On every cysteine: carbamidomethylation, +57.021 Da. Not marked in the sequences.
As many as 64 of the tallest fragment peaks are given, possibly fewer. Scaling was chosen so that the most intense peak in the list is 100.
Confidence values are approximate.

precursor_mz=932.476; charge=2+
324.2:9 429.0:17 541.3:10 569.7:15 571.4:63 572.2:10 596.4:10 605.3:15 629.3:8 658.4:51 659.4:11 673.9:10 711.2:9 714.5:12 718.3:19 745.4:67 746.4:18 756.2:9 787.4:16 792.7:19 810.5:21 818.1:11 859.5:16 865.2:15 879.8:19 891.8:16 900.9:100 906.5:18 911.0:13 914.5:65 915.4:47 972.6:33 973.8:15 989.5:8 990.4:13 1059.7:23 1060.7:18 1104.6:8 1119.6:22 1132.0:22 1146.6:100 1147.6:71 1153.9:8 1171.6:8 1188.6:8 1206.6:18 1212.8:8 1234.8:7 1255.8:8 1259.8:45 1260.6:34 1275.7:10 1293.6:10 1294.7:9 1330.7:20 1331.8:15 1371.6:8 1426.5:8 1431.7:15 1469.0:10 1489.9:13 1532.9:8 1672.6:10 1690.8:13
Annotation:
y5 571.4
b6 605.3
y6 658.4
y6 isotope 659.4
b7 718.3
y7 745.4
y7 isotope 746.4
b8-H2O 787.4
y16++ 810.5
y9 972.6
b10-NH3 989.5
y10 1059.7
y10 isotope 1060.7
b11 1119.6
y11 1146.6
y11 isotope 1147.6
b12-H2O 1188.6
b12 1206.6
y12 1259.8
b13-H2O 1275.7
b13 1293.6
b13 isotope 1294.7
y13 1330.7
y13 isotope 1331.8
y14 1431.7
b15 1489.9
y15 1532.9
Putative peptide: M[Oxidation]PSTTAISSNISSPVTVR, near certain, 99%
Mods: oxidation on M1
Molecular formula: C77H134N22O29S
Source protein: SLAIN motif-containing protein 1 (SLAIN1, Q8ND83)
Location: 410-427
Neutral mass: 1862.937 Da

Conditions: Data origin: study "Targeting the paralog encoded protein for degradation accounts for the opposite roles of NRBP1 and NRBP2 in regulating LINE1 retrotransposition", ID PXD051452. This one is from Homo sapiens. Conditions of this sample: strain: MCF-7; material: cells; extract: immunoprecipitate, in-gel trypsin digest. Proteins were proteolysed with trypsin. Fragment masses are of low resolution, good to about 0.5 m/z.